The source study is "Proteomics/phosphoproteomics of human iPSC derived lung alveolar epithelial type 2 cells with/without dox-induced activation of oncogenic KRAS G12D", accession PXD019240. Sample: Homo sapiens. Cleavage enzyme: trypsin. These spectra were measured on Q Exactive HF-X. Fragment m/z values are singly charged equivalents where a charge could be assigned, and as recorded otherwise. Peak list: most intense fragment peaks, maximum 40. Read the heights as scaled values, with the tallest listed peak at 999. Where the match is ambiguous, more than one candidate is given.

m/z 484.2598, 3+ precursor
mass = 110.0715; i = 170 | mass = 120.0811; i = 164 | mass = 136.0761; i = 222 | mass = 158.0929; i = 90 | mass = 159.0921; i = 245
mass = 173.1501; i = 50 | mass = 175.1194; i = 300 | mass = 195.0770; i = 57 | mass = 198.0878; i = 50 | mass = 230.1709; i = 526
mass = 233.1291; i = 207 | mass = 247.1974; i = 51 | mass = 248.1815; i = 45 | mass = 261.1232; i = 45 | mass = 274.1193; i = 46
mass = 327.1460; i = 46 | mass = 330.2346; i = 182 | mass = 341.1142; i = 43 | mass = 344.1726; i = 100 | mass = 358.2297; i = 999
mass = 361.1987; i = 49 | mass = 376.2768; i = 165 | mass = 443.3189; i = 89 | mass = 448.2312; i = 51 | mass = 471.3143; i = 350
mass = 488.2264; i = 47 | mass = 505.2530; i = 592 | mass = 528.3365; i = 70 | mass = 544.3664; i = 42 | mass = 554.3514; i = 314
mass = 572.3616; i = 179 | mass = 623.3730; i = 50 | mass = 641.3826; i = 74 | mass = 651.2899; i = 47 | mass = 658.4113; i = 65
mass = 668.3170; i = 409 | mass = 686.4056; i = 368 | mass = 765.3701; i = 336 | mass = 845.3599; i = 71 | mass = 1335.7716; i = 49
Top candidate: [+229.1629]-QLTNPYGSWR
ID confidence: high, 99%
Precursor neutral mass: 1449.758 Da; Stretches of unproven order: none
Explained peaks:
175.12 y1
361.20 y2
448.23 y3
505.25 y4
668.32 y5
765.37 y6
358.23 b1
471.31 b2
572.36 b3
686.41 b4
158.09 y1-NH3
344.17 y2-NH3
488.23 y4-NH3
651.29 y5-NH3
554.35 b3-H2O
330.23 a1
443.32 a2
544.37 a3
658.41 a4
233.13 PY-CO internal
261.12 PY internal
274.12 SW internal
136.08 Imm-Y
159.09 Imm-W
230.17 whole tag